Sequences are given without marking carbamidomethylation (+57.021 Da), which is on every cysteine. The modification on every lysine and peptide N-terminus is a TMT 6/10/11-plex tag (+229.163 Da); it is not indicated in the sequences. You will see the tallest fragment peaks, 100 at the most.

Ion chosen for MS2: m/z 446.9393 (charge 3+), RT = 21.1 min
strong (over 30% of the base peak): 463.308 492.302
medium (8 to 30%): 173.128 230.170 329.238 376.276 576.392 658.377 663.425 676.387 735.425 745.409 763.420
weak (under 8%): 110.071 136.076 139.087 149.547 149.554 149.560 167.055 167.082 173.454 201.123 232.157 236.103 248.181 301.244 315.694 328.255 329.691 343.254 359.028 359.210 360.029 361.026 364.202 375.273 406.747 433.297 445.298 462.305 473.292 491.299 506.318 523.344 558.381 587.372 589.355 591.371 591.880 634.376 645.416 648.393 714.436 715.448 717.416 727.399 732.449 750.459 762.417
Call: VYPSSLSK
Reliability: 0.99
Mods: only the fixed ones; Molecular formula: C56[13C]8H105N11[15N]2O17; Calculated monoisotopic mass: 1337.7960 Da; Mass error: +0.0 ppm; Matched intensity: 82%; Bond coverage: 7 of 7; From protein: Cullin-associated NEDD8-dissociated protein 1 (CAND1, Q86VP6); Location: 722-729; Species: Homo sapiens; Residues the ladder does not order: none
Ions assigned: 376.28 [y1], 463.31 [y2], 232.16 [y2^2], 576.39 [y3], 663.43 [y4], 750.46 [y5], 329.24 [b1], 492.30 [b2], 589.36 [b3], 676.39 [b4], 763.42 [b5], 445.30 [y2-18], 558.38 [y3-18], 645.42 [y4-18], 732.45 [y5-18], 658.38 [b4-18], 745.41 [b5-18], 301.24 [a1], 648.39 [a4], 735.43 [a5], 173.13 [internal SL-28], 201.12 [internal SL], 136.08 [immonium Y], 230.17 [whole tag]

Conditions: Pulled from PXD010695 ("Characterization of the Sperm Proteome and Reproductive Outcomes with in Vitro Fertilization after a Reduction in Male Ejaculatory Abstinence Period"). The sample comes from Homo sapiens. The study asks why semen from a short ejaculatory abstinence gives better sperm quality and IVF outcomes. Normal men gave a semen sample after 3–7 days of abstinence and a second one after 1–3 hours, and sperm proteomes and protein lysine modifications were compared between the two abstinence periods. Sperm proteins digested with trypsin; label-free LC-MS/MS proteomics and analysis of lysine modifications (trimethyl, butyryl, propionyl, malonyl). Protein digestion was performed with trypsin. MS2 spectra: HCD, acquired on Orbitrap Fusion.